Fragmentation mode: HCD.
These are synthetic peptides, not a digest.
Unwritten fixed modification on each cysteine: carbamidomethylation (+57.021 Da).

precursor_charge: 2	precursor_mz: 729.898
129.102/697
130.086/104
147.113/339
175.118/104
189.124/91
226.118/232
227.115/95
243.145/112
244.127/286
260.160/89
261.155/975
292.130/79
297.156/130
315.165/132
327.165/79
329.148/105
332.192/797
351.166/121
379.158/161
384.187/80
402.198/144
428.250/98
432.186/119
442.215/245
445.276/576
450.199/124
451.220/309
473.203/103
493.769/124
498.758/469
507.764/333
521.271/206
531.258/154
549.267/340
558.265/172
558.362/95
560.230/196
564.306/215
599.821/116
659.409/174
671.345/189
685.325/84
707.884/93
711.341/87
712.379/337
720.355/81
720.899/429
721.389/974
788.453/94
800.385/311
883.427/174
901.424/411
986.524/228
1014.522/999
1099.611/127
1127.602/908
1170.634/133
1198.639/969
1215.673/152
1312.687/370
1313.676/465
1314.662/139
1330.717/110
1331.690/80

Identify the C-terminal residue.
Lysine (K).

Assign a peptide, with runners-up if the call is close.
  SRGQEIETILANK 99%

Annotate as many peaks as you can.
147.113 = y1 | 261.155 = y2 | 332.192 = y3 | 445.276 = y4 | 558.362 = y5 | 659.409 = y6 | 788.453 = y7 | 558.265 = b5 | 671.345 = b6 | 800.385 = b7 | 451.220 = b8++ | 1014.522 = b9 | 507.764 = b9++ | 1127.602 = b10 | 564.306 = b10++ | 1198.639 = b11 | 599.821 = b11++ | 1312.687 = b12 | 129.102 = y1-H2O | 130.086 = y1-NH3 | 243.145 = y2-H2O | 244.127 = y2-NH3 | 315.165 = y3-NH3 | 428.250 = y4-NH3 | 227.115 = b2-NH3 | 883.427 = b8-H2O | 442.215 = b8-H2O++ | 498.758 = b9-H2O++ | 986.524 = a9 | 1099.611 = a10 | 720.899 = precursor-H2O++ | 721.389 = precursor-NH3++

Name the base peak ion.
The ion b9 gives the peak at m/z 1014.522; it corresponds to the first 9 residues (SRGQEIETI), charge 1+.

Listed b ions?
b5, b6, b7, b8, b9, b10, b11 and b12.